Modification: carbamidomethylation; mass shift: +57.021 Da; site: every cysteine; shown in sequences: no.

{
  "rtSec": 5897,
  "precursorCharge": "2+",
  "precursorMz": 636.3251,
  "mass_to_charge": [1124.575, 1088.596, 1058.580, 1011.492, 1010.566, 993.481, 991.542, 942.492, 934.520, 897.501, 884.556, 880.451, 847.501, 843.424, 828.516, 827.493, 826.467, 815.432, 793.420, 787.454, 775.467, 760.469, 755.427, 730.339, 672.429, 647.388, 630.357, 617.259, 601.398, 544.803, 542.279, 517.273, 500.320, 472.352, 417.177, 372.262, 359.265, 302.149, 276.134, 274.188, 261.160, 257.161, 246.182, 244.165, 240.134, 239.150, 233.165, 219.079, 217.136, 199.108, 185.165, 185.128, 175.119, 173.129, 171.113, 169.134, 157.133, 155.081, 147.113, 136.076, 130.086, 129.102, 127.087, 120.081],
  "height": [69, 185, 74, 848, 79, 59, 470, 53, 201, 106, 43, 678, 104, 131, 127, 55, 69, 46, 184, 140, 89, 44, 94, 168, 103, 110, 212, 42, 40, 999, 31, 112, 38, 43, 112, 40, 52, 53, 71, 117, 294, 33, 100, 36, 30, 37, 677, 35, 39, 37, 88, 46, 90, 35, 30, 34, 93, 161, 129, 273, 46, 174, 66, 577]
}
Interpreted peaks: 175.119 y1 | 274.188 y2 | 517.273 y4 | 630.357 y5 | 793.420 y6 | 880.451 y7 | 1011.492 y8 | 1124.575 y9 | 261.160 b2 | 257.161 y2-17 | 993.481 y8-18 | 233.165 a2 | 219.079 int MS | 120.081 imm F | 136.076 imm Y
ID: FLMSYLNEVR
Match confidence: confident
Mods: none
Elemental formula: C58H90N14O16S
Monoisotopic mass: 1270.6380 Da
Precursor mass error: -1.8 ppm
Intensity explained: 45%
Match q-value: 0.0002
Protein's organism: Homo sapiens
Apparently also in the isolation window: KVDIIADAAYSIFQKPK, charge 3, m/z 636.36; its peaks: 147.113 y1 | 244.165 y2 | 372.262 y3 | 500.320 y4 | 647.388 y5 | 755.427 b7 | 760.469 y6 | 826.467 b8 | 847.501 y7 | 897.501 b9 | 1010.566 y8

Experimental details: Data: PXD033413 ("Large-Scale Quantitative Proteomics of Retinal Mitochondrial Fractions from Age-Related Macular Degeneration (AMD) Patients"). The analysed material came from Homo sapiens. Sample details: material: retinal pigment epithelium, organelle-enriched fraction; clinical group: no AMD (Minnesota Grading System stage 1). The protein sample was treated with trypsin for digestion. Instrument: Orbitrap Fusion Lumos.